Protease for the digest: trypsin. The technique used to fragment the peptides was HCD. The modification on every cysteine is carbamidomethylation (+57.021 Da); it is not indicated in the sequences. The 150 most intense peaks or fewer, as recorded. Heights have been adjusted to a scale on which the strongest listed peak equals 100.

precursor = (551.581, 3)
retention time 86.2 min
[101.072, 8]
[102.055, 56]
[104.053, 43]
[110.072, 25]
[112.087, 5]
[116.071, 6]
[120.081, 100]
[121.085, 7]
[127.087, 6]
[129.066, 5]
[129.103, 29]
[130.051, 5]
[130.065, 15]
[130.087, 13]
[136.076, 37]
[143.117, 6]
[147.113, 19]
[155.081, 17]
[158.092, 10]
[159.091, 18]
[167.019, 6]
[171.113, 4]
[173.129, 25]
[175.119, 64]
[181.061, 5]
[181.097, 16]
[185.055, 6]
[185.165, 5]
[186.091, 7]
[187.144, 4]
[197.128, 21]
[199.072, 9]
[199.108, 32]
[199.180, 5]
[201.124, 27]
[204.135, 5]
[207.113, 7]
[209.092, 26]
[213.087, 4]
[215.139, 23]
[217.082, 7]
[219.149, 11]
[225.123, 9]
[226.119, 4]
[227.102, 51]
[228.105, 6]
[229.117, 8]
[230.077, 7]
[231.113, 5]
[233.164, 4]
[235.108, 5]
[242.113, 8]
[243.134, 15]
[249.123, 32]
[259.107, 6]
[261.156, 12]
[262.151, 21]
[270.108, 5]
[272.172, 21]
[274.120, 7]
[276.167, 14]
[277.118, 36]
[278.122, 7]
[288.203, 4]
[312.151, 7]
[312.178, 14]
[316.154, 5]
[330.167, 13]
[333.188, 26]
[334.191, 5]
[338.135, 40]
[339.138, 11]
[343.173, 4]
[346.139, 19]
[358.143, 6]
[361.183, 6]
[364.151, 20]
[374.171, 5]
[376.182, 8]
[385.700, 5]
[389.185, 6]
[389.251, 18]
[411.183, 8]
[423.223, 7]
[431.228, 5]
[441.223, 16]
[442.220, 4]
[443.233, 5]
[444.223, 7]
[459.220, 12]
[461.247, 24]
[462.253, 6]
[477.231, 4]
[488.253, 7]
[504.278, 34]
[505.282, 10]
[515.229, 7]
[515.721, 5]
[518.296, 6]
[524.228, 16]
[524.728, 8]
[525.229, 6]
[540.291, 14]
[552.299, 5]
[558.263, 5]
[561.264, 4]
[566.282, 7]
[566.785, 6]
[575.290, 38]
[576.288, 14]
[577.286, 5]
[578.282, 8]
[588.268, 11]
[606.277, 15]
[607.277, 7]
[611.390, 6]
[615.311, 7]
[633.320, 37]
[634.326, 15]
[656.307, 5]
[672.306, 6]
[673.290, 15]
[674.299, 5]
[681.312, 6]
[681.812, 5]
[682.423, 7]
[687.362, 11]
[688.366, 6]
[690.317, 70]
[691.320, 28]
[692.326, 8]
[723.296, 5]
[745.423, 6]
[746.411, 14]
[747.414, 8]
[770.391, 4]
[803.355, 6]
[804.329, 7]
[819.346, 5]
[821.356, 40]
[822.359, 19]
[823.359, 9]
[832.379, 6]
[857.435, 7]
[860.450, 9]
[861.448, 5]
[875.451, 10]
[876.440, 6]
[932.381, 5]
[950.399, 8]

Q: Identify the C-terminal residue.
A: It is arginine (R).

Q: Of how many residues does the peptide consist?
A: The peptide is 14 residues long.

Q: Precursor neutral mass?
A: 1651.721 Da, the result of (m/z minus 1.00728) times 3.

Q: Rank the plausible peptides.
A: FESLEPEMN(+0.98)NQASR, good, 95%

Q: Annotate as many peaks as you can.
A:
- imm. F, 120.081
- y6, 690.317
- y1, 175.119
- imm. E, 102.055
- EP internal, 227.102
- imm. M, 104.053
- y7, 821.356
- y5, 575.290
- b2, 277.118
- a2, 249.123
- EP-CO internal, 199.108
- y6 M+1, 691.320
- SL internal, 201.124
- EP-H2O internal, 209.092
- y3, 333.188
- SL-CO internal, 173.129
- y4, 461.247
- LE-CO internal, 215.139
- y2, 262.151
- b3, 364.151
- y7 M+1, 822.359
- b3-H2O, 346.139
- y9^2+, 524.228
- y6-NH3, 673.290
- b5, 606.277
- LE internal, 243.134
- y5 M+1, 576.288
- ESL internal, 330.167
- b4-H2O, 459.220
- b5-H2O, 588.268
- y1-NH3, 158.092
- y7 M+2, 823.359
- LE-H2O internal, 225.123
- ES-H2O internal, 199.072
- y8, 950.399
- y6 M+2, 692.326
- y9^2+ M+1, 524.728
- imm. Q, 101.072
- a5, 578.282
- y7^2+, 411.183
- N(+0.98)N internal, 230.077
- ES internal, 217.082
- b2 M+1, 278.122
- imm. F M+1, 121.085
- b5 M+1, 607.277
- y9-H2O^2+, 515.229
- y4-NH3, 444.223
- y7-NH3, 804.329
- y4 M+1, 462.253
- b2-H2O, 259.107
- y9^2+ M+2, 525.229
- EP internal M+1, 228.105
- b7, 832.379
- y6-H2O, 672.306
- PEM internal, 358.143
- imm. R-NH3, 112.087
- y6-NH3 M+1, 674.299
- y3 M+1, 334.191
- y5-NH3, 558.263
- y9-NH3^2+, 515.721
- y5 M+2, 577.286
- y4-H2O, 443.233
- b4, 477.231